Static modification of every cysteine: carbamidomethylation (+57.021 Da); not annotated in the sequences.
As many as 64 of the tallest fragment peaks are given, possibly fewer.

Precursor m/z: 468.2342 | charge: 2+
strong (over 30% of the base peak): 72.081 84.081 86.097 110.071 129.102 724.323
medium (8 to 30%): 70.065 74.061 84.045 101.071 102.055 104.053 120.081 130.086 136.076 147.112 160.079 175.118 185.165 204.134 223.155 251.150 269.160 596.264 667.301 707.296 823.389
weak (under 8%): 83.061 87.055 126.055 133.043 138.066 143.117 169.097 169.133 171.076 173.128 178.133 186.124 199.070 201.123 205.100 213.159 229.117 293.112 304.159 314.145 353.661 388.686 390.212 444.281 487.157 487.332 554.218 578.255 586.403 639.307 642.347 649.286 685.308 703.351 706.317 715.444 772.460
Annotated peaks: {"269.160": "y2", "685.308": "y6", "251.150": "b2", "596.264": "b5", "667.301": "b6", "578.255": "b5-H2O", "649.286": "b6-H2O", "223.155": "a2", "639.307": "a6", "84.045": "imm. E-H2O", "86.097": "imm. L/I", "102.055": "imm. E", "110.071": "imm. H"}
Sequence: HIEESAHL
Assignment confidence: 90%
Alternative assignments: -
Mods: none | Intensity explained: 37% | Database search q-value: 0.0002 | Protein match: Uncharacterized protein (MEDL_33236, A0A8S3SGX1) | Residues: 335-342

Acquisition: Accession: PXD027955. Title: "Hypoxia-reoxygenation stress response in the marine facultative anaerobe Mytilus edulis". Species of origin: Mytilus edulis. Sample conditions: material: digestive gland mitochondria; extract: phosphoprotein enrichment; treatment: hypoxia-reoxygenation (10 min anoxia, 15 min reoxygenation). Digestion was done with trypsin. Spectrometer: Q Exactive.